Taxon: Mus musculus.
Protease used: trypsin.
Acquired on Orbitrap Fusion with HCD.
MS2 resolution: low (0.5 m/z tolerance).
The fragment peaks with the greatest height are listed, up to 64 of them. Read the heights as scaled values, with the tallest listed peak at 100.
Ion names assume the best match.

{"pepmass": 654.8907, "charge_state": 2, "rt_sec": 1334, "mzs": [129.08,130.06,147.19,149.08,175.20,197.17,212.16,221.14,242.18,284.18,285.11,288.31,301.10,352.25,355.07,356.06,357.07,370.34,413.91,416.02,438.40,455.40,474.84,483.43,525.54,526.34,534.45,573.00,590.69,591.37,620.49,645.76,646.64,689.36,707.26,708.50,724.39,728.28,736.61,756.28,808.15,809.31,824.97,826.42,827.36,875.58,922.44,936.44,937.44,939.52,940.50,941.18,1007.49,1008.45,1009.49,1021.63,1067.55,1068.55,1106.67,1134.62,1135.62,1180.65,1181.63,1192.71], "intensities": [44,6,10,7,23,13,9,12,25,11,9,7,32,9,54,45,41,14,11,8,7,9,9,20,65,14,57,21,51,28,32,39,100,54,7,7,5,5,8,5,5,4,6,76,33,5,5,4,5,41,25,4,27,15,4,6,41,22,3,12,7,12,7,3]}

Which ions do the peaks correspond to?
175.20 -> y1; 242.18 -> b2; 288.31 -> y2; 352.25 -> b3-H2O; 370.34 -> b3; 413.91 -> y7^2; 455.40 -> a4; 483.43 -> b4; 534.45 -> y9^2; 590.69 -> y10^2; 620.49 -> b5; 645.76 -> precursor-H2O^2; 689.36 -> y6; 707.26 -> b6; 826.42 -> y7; 827.36 -> y7 M+1; 939.52 -> y8; 940.50 -> y8 M+1; 1021.63 -> b9; 1067.55 -> y9; 1068.55 -> y9 M+1; 1106.67 -> a10; 1134.62 -> b10; 1135.62 -> b10 M+1; 1180.65 -> y10; 1181.63 -> y10 M+1

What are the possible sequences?
1. KIQLHSSQVLR | 0.99

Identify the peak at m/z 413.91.
m/z 413.91 is assigned as y7^2, that is, the last 7 residues (HSSQVLR), charge 2+.

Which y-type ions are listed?
y1, y2, y6, y7, y8, y9 and y10.